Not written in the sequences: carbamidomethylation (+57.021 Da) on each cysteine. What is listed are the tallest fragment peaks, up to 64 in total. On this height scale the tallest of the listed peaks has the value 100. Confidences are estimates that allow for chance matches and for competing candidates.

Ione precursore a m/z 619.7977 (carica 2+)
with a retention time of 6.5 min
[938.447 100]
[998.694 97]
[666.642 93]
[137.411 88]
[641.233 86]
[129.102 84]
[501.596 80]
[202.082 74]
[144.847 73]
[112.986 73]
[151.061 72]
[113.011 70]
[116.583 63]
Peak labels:
m/z 938.447: y9
m/z 202.082: b3
m/z 129.102: y1-18
Peptide matches:
  SGGVTDDSGSTKK (prob. 0.60)

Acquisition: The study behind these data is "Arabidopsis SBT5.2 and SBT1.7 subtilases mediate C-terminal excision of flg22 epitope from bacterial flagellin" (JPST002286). Experimental condition: organism: Arabidopsis thaliana; strain: Columbia; material: native 2D gel piece of submerged culture medium; genotype: wild type; medium: B5 liquid medium with 1% sucrose; extract: in-gel Lys-C/trypsin digest. The proteins had been digested by trypsin. MS/MS on Q Exactive, fragmentation by HCD.